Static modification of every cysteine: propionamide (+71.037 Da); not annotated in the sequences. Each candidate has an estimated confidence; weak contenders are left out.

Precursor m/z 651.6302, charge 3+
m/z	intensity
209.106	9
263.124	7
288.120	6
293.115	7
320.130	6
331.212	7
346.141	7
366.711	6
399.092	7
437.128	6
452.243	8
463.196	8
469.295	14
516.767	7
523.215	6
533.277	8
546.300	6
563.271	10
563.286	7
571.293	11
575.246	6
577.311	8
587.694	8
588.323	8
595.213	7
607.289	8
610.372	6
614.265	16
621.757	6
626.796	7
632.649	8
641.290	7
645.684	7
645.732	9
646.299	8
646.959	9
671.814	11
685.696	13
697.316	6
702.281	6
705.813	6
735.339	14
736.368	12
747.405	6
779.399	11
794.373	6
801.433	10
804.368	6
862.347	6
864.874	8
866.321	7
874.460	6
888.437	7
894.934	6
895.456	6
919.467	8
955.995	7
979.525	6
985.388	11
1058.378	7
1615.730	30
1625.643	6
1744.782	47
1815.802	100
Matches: {"HAEFESQCAQYAADRR": "probable, 90%"}
Monoisotopic mass: 1951.8595 Da | Cleavages seen: 6 of 15 | Protein match: Neurobeachin (NBEA, Q8NFP9) | Residues: 2000-2015 | Neutral mass: 1951.869 Da | Order not fixed by the main ion series: F4-E5, Q7-Y11, A12-R16
What each peak is:
588.323: y5
626.796: y10²⁺
1615.730: y13
1744.782: y14
1815.802: y15
209.106: b2
614.265: b5
571.293: y5-NH3
320.130: b3-H2O
985.388: b8-H2O

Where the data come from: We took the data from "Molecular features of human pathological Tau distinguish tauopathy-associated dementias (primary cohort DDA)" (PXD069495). Sample origin: Homo sapiens. Conditions of this sample: material: cerebral cortex; clinical group: Alzheimer disease; extract: sarkosyl-insoluble fraction. Peptides were generated by digestion with trypsin. Mass spectrometer used: timsTOF Pro.